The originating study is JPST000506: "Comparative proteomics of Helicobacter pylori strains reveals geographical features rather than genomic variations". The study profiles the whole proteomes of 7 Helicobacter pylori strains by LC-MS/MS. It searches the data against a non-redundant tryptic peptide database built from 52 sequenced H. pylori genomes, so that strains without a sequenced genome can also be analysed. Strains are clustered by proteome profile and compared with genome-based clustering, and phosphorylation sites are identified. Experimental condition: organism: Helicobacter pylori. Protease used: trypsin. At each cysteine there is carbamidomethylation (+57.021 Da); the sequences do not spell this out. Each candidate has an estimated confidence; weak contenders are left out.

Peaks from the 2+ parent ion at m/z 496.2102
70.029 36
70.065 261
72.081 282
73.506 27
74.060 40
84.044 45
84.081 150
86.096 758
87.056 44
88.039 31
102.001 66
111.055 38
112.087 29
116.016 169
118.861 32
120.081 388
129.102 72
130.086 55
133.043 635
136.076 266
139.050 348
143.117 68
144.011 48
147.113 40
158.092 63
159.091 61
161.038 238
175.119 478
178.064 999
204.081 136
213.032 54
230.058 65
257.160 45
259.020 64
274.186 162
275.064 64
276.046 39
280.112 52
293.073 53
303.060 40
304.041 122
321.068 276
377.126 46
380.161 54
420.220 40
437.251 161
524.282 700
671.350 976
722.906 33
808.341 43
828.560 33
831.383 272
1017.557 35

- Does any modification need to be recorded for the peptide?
  No, none to report.

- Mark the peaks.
  72.081 [immonium V], 112.087 [immonium R-NH3], 120.081 [immonium F], 133.043 [a1], 136.076 [immonium Y], 158.092 [y1-NH3], 175.119 [y1], 257.160 [y2-NH3], 274.186 [y2], 293.073 [a2], 303.060 [b2-H2O], 321.068 [b2], 420.220 [y3-NH3], 437.251 [y3], 524.282 [y4], 671.350 [y5], 831.383 [y6]

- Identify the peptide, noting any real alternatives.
  CCFSYVR (confident, 99%)

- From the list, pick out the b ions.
  b2.

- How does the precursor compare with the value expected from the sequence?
  By calculation the m/z is 496.2099, which means an error of +0.7 ppm.